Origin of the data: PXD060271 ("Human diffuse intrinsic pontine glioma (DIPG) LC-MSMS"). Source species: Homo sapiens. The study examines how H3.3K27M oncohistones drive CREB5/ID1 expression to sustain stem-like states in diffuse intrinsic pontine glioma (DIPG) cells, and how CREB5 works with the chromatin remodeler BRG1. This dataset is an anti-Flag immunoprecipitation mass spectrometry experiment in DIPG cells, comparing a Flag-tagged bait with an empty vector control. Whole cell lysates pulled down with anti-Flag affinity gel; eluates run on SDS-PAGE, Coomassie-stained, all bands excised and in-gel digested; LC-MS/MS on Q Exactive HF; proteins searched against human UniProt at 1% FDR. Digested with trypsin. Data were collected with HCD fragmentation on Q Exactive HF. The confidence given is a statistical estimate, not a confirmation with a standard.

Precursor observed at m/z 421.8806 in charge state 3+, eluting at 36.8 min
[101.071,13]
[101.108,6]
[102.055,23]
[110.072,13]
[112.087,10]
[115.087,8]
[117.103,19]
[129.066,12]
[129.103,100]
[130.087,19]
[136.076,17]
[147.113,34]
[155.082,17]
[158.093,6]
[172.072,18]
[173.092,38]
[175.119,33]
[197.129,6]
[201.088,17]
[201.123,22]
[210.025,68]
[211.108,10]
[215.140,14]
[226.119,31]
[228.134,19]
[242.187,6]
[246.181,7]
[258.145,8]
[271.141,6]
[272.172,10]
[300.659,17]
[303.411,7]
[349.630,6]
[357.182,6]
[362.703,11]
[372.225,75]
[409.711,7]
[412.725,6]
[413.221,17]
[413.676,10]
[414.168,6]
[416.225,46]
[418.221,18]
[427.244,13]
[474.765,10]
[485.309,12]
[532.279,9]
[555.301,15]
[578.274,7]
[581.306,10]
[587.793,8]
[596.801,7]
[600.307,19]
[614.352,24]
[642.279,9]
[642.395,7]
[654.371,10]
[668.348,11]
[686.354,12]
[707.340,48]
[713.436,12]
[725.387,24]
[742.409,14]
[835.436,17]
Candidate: AEDIKGTEC[Propionamide]VK
Conf.: leaning
Also possible: none found
Measured neutral mass: 1262.620 Da
Ions assigned:
immonium K 101.108
immonium E 102.055
y1-H2O 129.103
y1-NH3 130.087
y1 147.113
a2 173.092
b2 201.088
y2 246.181
y7-NH3(2+) 409.711
y7(2+) 418.221
y8(2+) 474.765
y9(2+) 532.279
y10-H2O(2+) 587.793
y10(2+) 596.801
y6 707.340
y7 835.436